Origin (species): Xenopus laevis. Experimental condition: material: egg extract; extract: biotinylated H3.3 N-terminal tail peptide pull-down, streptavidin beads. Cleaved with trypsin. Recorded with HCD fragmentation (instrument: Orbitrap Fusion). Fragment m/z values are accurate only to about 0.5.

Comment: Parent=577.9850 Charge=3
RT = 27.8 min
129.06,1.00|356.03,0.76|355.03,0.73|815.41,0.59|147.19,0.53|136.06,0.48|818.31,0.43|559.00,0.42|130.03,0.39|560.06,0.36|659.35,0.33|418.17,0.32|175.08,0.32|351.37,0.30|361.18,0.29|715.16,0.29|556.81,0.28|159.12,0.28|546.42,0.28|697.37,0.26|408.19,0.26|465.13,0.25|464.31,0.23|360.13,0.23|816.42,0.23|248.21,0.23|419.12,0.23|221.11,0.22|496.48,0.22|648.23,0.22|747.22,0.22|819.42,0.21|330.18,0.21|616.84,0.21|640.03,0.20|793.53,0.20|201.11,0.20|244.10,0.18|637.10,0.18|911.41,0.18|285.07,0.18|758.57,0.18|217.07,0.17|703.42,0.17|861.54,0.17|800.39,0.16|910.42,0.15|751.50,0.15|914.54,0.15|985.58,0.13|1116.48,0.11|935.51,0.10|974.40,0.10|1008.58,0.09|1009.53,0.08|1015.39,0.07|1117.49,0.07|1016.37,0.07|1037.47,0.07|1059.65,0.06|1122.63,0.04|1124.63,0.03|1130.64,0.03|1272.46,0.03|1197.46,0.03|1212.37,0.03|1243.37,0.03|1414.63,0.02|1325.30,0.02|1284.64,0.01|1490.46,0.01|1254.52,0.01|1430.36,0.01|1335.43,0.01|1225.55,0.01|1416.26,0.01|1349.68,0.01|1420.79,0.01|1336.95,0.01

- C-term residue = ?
  That is lysine (K).

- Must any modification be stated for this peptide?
  Yes, this peptide carries oxidation on M2.

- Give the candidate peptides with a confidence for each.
  DM(ox)RQTVAVGVIKGVDK (0.99)

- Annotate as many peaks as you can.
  {"y1": 147.19, "y3": 361.18, "y4": 418.17, "y5": 546.42, "y6": 659.35, "y6 2+": 330.18, "y7": 758.57, "y8": 815.41, "y8 2+": 408.19, "y9": 914.54, "y10": 985.58, "b5": 648.23, "b6": 747.22, "b7": 818.31, "b9": 974.40, "b15 2+": 793.53, "y1-H2O": 129.06, "y2-H2O": 244.10, "y8 13C": 816.42, "b7 13C": 819.42}

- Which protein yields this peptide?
  Elongation factor 1-alpha, oocyte form (eef1ao, P17507), residues 428 to 443; the same sequence is also encoded elsewhere (other genes: 2).